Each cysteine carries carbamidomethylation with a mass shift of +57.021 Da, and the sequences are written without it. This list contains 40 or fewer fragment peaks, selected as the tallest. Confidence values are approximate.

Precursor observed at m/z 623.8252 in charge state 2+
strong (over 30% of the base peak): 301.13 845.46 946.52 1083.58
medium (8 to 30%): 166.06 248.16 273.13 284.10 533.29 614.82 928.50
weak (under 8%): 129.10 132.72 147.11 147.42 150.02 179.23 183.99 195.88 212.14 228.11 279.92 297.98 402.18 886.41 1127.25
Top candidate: YHTLQDQITK - firm, 99%
Chemical formula: C55H87N15O18; Theoretical neutral mass: 1245.6354 Da; Error: +0.4 ppm; Bond coverage: 6 of 9; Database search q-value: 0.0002; Protein match: Transcription elongation factor SPT6 (LOC113502227, A0A7E5WFP0); Protein's organism: Trichoplusia ni; Order taken from the database: L4-Q7
Annotated peaks:
129.10	y1-H2O
147.11	y1
248.16	y2
273.13	a2
301.13	b2
402.18	b3
533.29	y9-H2O++
614.82	prec-H2O++
886.41	b7
946.52	y8
1083.58	y9

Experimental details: The study's record names Spodoptera frugiperda and Trichoplusia ni. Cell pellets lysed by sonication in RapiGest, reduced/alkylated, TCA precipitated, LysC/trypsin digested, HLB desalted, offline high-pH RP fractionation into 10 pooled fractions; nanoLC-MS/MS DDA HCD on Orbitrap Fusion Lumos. Enzymatic digestion was performed using trypsin. The software merged each recognised isotope cluster into one peak at charge 1.